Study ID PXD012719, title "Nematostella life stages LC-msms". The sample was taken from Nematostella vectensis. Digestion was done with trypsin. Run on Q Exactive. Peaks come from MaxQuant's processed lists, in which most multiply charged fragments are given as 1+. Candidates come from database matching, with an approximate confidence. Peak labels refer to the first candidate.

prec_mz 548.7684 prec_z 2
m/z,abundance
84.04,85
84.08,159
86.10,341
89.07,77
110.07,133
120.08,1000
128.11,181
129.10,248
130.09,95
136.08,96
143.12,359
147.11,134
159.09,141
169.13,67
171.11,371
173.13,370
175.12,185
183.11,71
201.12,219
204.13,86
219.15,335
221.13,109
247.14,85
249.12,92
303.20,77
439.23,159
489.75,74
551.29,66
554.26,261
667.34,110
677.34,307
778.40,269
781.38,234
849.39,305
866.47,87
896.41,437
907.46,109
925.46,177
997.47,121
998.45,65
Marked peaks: {"175.12": "y1", "439.23": "y3", "554.26": "y4", "667.34": "y5", "781.38": "y6", "896.41": "y7", "997.47": "y8", "201.12": "b2", "183.11": "b2-H2O", "173.13": "a2", "86.10": "immonium L/I", "136.08": "immonium Y"}
Peptide: VTDNLDTYR [firm, 99%]
Mods: none; Theoretical neutral mass: 1095.5197 Da; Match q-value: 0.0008; Protein's organism: Nematostella vectensis; Observed mass: 1095.522 Da